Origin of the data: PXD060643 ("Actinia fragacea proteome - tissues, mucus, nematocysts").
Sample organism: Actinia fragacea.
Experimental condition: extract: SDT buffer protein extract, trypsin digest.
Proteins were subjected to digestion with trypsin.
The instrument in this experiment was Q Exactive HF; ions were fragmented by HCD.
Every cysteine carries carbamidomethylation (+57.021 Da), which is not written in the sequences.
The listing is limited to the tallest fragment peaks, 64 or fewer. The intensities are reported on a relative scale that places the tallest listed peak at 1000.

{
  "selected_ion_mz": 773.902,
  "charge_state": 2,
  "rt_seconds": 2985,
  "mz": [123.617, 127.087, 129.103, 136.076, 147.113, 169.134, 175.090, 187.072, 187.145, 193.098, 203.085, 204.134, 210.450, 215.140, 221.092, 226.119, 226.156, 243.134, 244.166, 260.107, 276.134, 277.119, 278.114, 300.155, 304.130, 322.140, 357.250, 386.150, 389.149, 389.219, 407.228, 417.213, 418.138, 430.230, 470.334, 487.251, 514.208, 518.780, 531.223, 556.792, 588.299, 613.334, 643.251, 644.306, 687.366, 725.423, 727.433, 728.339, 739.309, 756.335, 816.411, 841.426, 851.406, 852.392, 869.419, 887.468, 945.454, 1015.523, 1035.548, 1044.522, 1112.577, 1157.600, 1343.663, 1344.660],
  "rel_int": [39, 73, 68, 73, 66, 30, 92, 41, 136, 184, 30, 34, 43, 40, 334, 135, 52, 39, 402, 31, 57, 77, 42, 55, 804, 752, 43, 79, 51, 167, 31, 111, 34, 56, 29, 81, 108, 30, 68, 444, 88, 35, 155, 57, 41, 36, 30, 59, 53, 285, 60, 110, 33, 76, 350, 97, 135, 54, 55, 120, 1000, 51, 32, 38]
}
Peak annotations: 1112.577 [y9], 304.130 [b3-H2O], 322.140 [b3], 556.792 [y9++], 244.166 [y2], 221.092 [b2], 756.335 [int PQCQEL], 193.098 [a2], 643.251 [int PQCQE], 187.145 [int TI-CO], 226.119 [int PQ], 417.213 [b4-H2O], 514.208 [int PQCQ], 887.468 [y7], 386.150 [int PQC], 136.076 [imm. Y], 531.223 [int CQEL], 129.103 [y1-H2O], 147.113 [y1], 1015.523 [y8], 226.156 [y2-H2O], 357.250 [y3], 215.140 [int TI], 243.134 [int EL], 613.334 [y10++], 418.138 [int CQE], 727.433 [y6], 470.334 [y4]
Call: GYTIPQCQELLPK 99%
Share of listed intensity explained: 70%; Cleavages seen: 10 of 12; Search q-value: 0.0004; Protein: Citrate synthase (LOC116294454, A0A6P8HZ75); Location: 103-115; Observed mass: 1545.789 Da